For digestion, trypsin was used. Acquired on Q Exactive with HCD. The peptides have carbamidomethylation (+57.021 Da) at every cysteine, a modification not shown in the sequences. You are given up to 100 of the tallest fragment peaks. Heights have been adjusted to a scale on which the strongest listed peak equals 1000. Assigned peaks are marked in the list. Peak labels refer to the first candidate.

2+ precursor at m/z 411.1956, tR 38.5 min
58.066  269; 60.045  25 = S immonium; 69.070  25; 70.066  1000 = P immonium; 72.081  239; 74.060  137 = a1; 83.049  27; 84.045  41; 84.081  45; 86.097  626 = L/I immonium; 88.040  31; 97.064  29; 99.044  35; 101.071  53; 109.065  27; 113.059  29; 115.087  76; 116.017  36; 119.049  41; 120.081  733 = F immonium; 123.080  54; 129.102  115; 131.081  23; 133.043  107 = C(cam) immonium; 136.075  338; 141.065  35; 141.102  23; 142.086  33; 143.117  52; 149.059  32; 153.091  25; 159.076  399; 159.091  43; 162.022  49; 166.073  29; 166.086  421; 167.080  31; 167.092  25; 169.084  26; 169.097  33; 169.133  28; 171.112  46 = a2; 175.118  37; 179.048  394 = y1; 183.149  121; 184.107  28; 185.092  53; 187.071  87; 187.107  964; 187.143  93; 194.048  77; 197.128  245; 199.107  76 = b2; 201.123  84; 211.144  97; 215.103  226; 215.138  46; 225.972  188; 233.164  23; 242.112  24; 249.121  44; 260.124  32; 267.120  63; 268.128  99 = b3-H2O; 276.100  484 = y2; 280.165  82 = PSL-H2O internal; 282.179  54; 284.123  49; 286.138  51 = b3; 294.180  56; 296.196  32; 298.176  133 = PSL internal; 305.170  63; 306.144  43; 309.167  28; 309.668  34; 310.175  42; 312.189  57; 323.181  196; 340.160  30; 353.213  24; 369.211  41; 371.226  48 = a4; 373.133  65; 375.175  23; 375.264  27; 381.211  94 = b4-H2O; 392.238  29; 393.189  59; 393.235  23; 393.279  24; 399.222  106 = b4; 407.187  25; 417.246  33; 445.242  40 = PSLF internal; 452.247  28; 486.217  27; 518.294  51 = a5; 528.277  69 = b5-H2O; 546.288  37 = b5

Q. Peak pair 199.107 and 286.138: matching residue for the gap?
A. The two peaks differ by 87.031; this matches serine (S), residue mass 87.032.

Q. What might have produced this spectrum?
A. TPSLFPC 0.90

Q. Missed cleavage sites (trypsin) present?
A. No.

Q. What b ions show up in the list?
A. b2, b3, b4 and b5.

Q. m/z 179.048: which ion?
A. m/z 179.048 is y1: the last residue (C), charge 1+.